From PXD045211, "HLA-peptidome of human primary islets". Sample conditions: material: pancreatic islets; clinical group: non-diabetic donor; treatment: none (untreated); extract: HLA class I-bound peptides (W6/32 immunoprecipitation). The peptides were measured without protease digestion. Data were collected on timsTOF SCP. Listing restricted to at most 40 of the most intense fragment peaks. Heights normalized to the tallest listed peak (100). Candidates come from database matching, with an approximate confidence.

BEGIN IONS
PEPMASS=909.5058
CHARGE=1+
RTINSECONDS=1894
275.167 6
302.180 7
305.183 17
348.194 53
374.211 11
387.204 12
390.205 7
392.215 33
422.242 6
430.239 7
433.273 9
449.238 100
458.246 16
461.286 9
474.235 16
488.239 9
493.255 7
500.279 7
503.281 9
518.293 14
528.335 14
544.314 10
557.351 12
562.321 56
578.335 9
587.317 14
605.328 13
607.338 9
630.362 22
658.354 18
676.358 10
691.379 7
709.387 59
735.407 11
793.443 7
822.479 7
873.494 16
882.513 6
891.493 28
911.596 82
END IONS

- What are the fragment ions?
  y3: 305.183
y4: 392.215
y5: 449.238
y6: 562.321
y7: 709.387
y8: 822.479
b3: 348.194
b4: 461.286
b5: 518.293
b6: 605.328
b7: 676.358
y4-H2O: 374.211
y6-H2O: 544.314
y7-H2O: 691.379
b5-H2O: 500.279
b6-H2O: 587.317
b7-H2O: 658.354
p-H2O: 891.493

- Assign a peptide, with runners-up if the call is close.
  SLFLGSASK - 99%

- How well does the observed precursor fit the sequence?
  +2.0 ppm, based on a calculated m/z of 909.5040.

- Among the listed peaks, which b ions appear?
  b3, b4, b5, b6 and b7.